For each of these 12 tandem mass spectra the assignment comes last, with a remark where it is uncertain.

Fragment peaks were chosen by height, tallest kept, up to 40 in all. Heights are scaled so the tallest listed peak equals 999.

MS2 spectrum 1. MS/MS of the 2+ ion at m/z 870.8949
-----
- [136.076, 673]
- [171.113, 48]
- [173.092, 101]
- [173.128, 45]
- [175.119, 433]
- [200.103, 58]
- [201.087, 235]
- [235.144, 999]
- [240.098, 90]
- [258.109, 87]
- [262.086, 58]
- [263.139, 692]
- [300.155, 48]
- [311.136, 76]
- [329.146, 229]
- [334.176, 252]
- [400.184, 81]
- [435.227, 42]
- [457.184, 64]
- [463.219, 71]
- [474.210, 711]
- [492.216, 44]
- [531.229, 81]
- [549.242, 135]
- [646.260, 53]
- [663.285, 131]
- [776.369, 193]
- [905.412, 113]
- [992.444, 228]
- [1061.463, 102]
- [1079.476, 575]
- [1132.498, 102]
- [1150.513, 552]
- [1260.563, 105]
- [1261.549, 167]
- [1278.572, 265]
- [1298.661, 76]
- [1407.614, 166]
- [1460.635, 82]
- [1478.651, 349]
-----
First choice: YVAEQASSELNGW(ox)DR - 75%; else another sequence or form - 25%
Peak labels: 175.119 = y1, 492.216 = y3, 549.242 = y4, 663.285 = y5, 776.369 = y6, 905.412 = y7, 992.444 = y8, 1079.476 = y9, 1150.513 = y10, 1278.572 = y11, 1407.614 = y12, 1478.651 = y13, 263.139 = b2, 334.176 = b3, 463.219 = b4, 474.210 = y3-18, 531.229 = y4-18, 646.260 = y5-17, 1132.498 = y10-18, 1260.563 = y11-18, 1261.549 = y11-17, 1460.635 = y13-18, 235.144 = a2, 435.227 = a4, 171.113 = internal VA, 173.092 = internal AE-28, 200.103 = internal QA, 201.087 = internal AE, 240.098 = internal EQ-18, 258.109 = internal EQ, 300.155 = internal VAE, 311.136 = internal AEQ-18, 329.146 = internal AEQ, 400.184 = internal AEQA, 136.076 = imm Y

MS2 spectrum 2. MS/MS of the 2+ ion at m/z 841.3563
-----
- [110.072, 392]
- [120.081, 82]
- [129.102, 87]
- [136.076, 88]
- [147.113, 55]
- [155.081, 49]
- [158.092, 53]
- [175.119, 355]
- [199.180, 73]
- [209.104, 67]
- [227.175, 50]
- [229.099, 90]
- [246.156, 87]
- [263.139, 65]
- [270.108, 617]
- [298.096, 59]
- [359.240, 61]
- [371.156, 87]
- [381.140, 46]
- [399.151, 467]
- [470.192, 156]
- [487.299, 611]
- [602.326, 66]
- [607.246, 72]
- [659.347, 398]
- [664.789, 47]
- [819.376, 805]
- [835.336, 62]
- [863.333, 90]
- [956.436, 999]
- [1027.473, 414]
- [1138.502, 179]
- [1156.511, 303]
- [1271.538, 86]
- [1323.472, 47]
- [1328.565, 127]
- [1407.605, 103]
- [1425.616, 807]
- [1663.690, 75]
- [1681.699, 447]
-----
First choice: C(pyrocam)LPGDEAHC(cam)GDGALAR - 75%; else another sequence or form - 25%
Peak labels: 175.119 = y1, 246.156 = y2, 359.240 = y3, 487.299 = y5, 602.326 = y6, 659.347 = y7, 819.376 = y8, 956.436 = y9, 1027.473 = y10, 1156.511 = y11, 1271.538 = y12, 1328.565 = y13, 664.789 = y13^2, 1425.616 = y14, 863.333 = b8, 1323.472 = b13, 158.092 = y1-17, 1138.502 = y11-18, 1407.605 = y14-18, 229.099 = a2, 835.336 = a8, 1681.699 = precursor, 155.081 = internal PG, 209.104 = internal AH, 270.108 = internal PGD, 298.096 = internal HC(cam), 399.151 = internal PGDE, 607.246 = internal PGDEAH, 110.072 = imm H

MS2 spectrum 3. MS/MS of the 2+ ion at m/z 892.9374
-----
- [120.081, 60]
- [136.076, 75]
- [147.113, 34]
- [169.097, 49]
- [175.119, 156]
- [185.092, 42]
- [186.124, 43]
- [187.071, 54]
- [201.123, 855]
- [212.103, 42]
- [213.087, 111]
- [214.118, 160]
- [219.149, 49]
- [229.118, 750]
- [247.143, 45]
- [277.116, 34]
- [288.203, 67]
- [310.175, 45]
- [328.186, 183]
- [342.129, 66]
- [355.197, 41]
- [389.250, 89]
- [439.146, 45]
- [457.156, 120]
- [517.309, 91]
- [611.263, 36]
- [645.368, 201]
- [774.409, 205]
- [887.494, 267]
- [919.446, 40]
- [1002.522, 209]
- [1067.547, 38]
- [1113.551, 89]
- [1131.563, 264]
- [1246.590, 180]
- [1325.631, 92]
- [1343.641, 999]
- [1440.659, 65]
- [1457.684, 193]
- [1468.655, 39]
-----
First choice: DIVNPDEDLEQQTLR - 75%; else another sequence or form - 25%
Peak labels: 175.119 = y1, 288.203 = y2, 389.250 = y3, 517.309 = y4, 645.368 = y5, 774.409 = y6, 887.494 = y7, 1002.522 = y8, 1131.563 = y9, 1246.590 = y10, 1343.641 = y11, 1457.684 = y12, 229.118 = b2, 328.186 = b3, 1113.551 = y9-18, 1325.631 = y11-18, 1440.659 = y12-17, 310.175 = b3-18, 201.123 = a2, 185.092 = internal PD-28, 186.124 = internal VN-28, 212.103 = internal NP, 213.087 = internal PD, 214.118 = internal VN, 342.129 = internal PDE, 457.156 = internal PDED

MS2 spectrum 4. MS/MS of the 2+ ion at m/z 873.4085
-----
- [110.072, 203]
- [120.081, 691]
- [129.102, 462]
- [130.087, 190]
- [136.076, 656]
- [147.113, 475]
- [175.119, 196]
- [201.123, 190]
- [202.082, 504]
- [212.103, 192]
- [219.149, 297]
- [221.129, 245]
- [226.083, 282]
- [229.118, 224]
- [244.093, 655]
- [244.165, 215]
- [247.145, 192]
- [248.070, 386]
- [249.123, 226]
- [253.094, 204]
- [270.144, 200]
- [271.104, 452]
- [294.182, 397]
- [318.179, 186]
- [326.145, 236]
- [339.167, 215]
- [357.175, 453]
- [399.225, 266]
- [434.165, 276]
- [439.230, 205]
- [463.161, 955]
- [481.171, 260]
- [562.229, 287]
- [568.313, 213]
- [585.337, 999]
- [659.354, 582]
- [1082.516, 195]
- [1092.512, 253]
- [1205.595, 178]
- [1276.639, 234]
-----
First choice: none found

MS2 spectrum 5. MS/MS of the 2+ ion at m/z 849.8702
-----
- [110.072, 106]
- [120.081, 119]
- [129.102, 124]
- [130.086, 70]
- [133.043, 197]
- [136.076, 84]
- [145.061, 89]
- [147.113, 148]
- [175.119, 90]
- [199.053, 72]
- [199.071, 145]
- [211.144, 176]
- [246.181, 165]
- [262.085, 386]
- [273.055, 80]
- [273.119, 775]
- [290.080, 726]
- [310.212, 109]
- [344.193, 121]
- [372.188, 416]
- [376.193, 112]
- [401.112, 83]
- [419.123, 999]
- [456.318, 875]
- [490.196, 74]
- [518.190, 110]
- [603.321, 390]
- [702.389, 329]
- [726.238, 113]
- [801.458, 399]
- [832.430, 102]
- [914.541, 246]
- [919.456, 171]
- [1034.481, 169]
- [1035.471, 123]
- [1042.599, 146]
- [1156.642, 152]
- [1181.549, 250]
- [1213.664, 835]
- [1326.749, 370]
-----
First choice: C(cam)EEVFN(deam)SC(cam)TDPLVK - 99%
Monoisotopic mass: 1697.7277 Da
Peak labels: 147.113 = y1, 246.181 = y2, 456.318 = y4, 832.430 = y7, 919.456 = y8, 1034.481 = y9, 1181.549 = y10, 290.080 = b2, 419.123 = b3, 518.190 = b4, 129.102 = y1-18, 130.086 = y1-17, 401.112 = b3-18, 133.043 = a1, 262.085 = a2, 490.196 = a4, 211.144 = internal PL, 310.212 = internal PLV, 120.081 = imm F

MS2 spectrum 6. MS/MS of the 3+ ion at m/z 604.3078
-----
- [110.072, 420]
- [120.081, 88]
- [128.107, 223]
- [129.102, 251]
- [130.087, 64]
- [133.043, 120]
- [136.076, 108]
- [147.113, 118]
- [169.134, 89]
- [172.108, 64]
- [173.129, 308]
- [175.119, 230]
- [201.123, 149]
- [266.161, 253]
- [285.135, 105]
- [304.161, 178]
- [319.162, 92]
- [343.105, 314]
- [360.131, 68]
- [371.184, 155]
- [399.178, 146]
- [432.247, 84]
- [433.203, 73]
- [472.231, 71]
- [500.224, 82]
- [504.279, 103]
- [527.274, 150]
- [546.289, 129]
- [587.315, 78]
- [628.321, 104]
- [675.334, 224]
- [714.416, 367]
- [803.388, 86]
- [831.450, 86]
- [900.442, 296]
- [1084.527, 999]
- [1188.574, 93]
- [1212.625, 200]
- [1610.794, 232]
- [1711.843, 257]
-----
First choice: VTGGFHKPSPQEIEER - 99%
Monoisotopic mass: 1809.9010 Da
Protein match: Acyl carrier protein (SFRICE_009312, A0A2H1VQN8)
Protein positions: 64-79
Specificity: one end was not made by the enzyme
Peak labels: 175.119 = y1, 304.161 = y2, 433.203 = y3, 546.289 = y4, 675.334 = y5, 803.388 = y6, 900.442 = y7, 1084.527 = y9, 1212.625 = y10, 1610.794 = y14, 1711.843 = y15, 201.123 = b2, 173.129 = a2, 266.161 = internal HK, 285.135 = internal FH, 399.178 = internal GGFH, 110.072 = imm H, 120.081 = imm F

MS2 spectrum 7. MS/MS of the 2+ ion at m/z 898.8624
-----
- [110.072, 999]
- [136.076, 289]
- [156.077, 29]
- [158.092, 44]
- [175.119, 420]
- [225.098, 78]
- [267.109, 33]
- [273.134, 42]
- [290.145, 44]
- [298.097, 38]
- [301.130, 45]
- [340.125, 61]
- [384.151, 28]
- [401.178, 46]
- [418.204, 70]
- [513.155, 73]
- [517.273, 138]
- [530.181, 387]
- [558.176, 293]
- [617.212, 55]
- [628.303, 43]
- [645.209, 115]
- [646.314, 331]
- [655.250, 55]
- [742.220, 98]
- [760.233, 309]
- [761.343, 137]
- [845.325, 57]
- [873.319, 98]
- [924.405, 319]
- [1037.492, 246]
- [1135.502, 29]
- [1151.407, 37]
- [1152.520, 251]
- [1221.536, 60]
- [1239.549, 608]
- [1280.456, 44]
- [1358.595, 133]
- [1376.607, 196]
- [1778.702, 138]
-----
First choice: C(cam)N(-nh3)YHSDIYDEVQDR - 75%; else another sequence or form - 25%
Peak labels: 175.119 = y1, 290.145 = y2, 418.204 = y3, 517.273 = y4, 646.314 = y5, 761.343 = y6, 924.405 = y7, 1037.492 = y8, 1152.520 = y9, 1239.549 = y10, 1376.607 = y11, 558.176 = b4, 645.209 = b5, 760.233 = b6, 873.319 = b7, 1151.407 = b9, 1280.456 = b10, 158.092 = y1-17, 401.178 = y3-17, 628.303 = y5-18, 1221.536 = y10-18, 1358.595 = y11-18, 742.220 = b6-18, 530.181 = a4, 617.212 = a5, 845.325 = a7, 225.098 = internal HS, 273.134 = internal YH-28, 301.130 = internal YH, 340.125 = internal HSD, 110.072 = imm H, 136.076 = imm Y

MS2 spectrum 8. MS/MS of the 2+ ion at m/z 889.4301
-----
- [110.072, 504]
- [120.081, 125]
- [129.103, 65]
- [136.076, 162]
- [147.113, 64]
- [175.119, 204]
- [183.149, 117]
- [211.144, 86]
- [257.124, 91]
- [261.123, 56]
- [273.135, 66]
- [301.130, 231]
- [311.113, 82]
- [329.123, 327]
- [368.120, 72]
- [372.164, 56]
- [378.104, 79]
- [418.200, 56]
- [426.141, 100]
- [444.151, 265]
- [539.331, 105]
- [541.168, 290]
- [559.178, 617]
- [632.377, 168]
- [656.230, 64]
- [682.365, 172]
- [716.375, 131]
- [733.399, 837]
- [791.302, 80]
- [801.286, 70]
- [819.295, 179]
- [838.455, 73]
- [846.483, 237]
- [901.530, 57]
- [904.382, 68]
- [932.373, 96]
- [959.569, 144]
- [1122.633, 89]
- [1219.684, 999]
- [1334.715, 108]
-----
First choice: (fo)-YHDDPYLIPLSNFR - 90%
Monoisotopic mass: 1776.8471 Da
Peak labels: 175.119 = y1, 733.399 = y6, 846.483 = y7, 959.569 = y8, 1122.633 = y9, 1219.684 = y10, 1334.715 = y11, 329.123 = b2, 444.151 = b3, 559.178 = b4, 656.230 = b5, 819.295 = b6, 932.373 = b7, 716.375 = y6-17, 311.113 = b2-18, 426.141 = b3-18, 541.168 = b4-18, 801.286 = b6-18, 301.130 = a2, 791.302 = a6, 904.382 = a7, 183.149 = internal IP-28, 211.144 = internal IP, 261.123 = internal PY, 368.120 = internal HDD, 110.072 = imm H, 120.081 = imm F, 136.076 = imm Y

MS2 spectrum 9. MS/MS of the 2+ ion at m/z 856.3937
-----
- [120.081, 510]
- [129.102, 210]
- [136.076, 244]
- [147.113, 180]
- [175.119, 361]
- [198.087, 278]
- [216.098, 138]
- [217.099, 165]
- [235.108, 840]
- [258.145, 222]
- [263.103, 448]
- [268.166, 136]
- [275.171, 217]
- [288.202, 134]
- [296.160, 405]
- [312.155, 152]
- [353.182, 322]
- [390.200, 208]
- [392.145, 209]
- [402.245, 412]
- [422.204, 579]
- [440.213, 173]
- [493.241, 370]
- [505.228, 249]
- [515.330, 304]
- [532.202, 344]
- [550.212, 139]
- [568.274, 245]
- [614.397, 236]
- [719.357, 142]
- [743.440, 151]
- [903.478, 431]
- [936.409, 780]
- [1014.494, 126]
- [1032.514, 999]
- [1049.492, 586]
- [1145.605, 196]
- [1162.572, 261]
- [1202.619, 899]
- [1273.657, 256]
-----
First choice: N(deam)FESAILGC(cam)TLDDQK - 98%
Monoisotopic mass: 1710.7771 Da
Peak labels: 147.113 = y1, 275.171 = y2, 390.200 = y3, 505.228 = y4, 719.357 = y6, 936.409 = y8, 1049.492 = y9, 1162.572 = y10, 263.103 = b2, 392.145 = b3, 550.212 = b5, 129.102 = y1-18, 258.145 = y2-17, 532.202 = b5-18, 235.108 = a2, 120.081 = imm F

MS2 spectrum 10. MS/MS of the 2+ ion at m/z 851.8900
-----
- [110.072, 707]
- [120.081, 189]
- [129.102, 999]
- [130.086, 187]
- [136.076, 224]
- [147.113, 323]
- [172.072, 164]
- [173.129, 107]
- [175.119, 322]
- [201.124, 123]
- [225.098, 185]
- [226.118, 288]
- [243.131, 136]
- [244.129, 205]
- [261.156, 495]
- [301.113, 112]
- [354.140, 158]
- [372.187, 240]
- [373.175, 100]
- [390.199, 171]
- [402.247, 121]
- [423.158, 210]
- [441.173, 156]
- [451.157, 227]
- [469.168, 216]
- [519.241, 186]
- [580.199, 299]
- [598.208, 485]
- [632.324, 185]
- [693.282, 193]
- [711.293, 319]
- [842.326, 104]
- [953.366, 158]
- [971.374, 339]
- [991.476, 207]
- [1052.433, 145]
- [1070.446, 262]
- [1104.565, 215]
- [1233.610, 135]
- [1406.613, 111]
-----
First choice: EDSHEIMEVLEENK with an M+1 precursor - 99%
Monoisotopic mass: 1700.7563 Da
Peak labels: 147.113 = y1, 261.156 = y2, 390.199 = y3, 519.241 = y4, 632.324 = y5, 991.476 = y8, 1104.565 = y9, 1233.610 = y10, 469.168 = b4, 598.208 = b5, 711.293 = b6, 842.326 = b7, 971.374 = b8, 1070.446 = b9, 129.102 = y1-18, 130.086 = y1-17, 244.129 = y2-17, 372.187 = y3-18, 373.175 = y3-17, 451.157 = b4-18, 580.199 = b5-18, 693.282 = b6-18, 953.366 = b8-18, 1052.433 = b9-18, 441.173 = a4, 225.098 = internal SH, 354.140 = internal SHE, 110.072 = imm H

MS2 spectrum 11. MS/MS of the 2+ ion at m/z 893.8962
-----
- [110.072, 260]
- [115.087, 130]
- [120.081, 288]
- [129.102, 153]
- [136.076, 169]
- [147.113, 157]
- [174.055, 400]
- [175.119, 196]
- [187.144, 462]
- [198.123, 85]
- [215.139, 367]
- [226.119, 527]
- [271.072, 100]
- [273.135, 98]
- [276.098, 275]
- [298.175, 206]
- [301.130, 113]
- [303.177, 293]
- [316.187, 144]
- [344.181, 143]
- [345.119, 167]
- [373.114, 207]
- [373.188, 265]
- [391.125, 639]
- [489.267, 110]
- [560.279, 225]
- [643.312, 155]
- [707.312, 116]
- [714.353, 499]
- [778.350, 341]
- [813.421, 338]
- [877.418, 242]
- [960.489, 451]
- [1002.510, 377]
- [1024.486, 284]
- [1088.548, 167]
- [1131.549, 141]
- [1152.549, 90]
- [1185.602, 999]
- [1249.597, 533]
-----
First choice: GW(diox)DFPQFVAM(ox)GAEQR - 90%
Monoisotopic mass: 1785.7781 Da
Peak labels: 175.119 = y1, 303.177 = y2, 560.279 = y5, 707.312 = y6, 778.350 = y7, 877.418 = y8, 1024.486 = y9, 1152.549 = y10, 1249.597 = y11, 276.098 = b2, 391.125 = b3, 643.312 = y6-64, 714.353 = y7-64, 813.421 = y8-64, 960.489 = y9-64, 1088.548 = y10-64, 1185.602 = y11-64, 373.114 = b3-18, 373.188 = internal FPQ, 120.081 = imm F

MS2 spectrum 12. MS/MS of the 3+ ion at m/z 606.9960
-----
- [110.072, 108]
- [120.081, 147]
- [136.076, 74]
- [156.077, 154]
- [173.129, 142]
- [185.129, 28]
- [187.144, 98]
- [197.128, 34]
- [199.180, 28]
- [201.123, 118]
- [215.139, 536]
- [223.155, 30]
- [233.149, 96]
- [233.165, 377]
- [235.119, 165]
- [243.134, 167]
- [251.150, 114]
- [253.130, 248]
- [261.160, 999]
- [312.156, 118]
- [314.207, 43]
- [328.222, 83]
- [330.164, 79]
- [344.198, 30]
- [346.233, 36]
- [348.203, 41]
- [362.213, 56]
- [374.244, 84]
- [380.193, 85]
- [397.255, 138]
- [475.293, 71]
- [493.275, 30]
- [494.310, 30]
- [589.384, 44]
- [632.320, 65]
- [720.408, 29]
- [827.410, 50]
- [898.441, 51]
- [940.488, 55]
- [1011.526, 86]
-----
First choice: IESILAGYNLLHEIPH - 85%; else another sequence or form - 15%
Monoisotopic mass: 1817.9676 Da
Specificity: one end was not made by the enzyme
Peak labels: 156.077 = y1, 253.130 = y2, 632.320 = y5, 243.134 = b2, 330.164 = b3, 235.119 = y2-18, 348.203 = y3-18, 312.156 = b3-18, 215.139 = a2, 314.207 = internal SIL, 380.193 = internal LHE, 493.275 = internal LLHE, 110.072 = imm H, 136.076 = imm Y

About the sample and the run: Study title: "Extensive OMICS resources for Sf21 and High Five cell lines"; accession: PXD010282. The study covers Spodoptera frugiperda and Trichoplusia ni. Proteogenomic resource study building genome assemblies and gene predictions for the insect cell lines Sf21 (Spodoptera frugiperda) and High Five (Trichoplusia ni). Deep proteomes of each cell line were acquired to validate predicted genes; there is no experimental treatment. The digesting enzyme was trypsin. Multiply charged fragments may be listed at their singly charged m/z, since the data were charge-deconvoluted.